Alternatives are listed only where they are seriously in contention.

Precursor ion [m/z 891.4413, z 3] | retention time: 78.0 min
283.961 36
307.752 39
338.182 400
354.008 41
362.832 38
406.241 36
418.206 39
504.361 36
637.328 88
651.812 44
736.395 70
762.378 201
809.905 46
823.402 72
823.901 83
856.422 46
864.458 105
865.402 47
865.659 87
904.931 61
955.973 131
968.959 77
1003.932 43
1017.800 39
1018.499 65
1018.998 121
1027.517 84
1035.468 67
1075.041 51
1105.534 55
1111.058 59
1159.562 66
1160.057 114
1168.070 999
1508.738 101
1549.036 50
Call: YRDLVDSLINFGDHYQVLADYR
Posterior probability: 90%
Molecular formula: C121H178N32O37 | Calculated monoisotopic mass: 2671.3031 Da | Mass error: -0.4 ppm | Share of listed intensity explained: 79% | Residues the ladder does not order: Y1-D6, S7-D13, A19-D20, Y21-R22
Identified fragments:
y2 338.182
y5 637.328
y6 736.395
b6 762.378
b14++ 823.402
b14++ isotope 823.901
y7 864.458
b15++ 904.931
y16++ 955.973
b16++ 968.959
b17++ 1018.499
b17++ isotope 1018.998
y8 1027.517
b18++ 1075.041
y19-NH3++ 1111.058
b20-NH3++ 1159.562
b20-NH3++ isotope 1160.057
b20++ 1168.070
b13 1508.738

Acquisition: Origin (species): Salmonella enterica subsp. enterica serovar Typhimurium str. LT2. The proteins underwent trypsin digestion. For these measurements the instrument was Orbitrap Fusion Lumos and fragmentation was done by CID.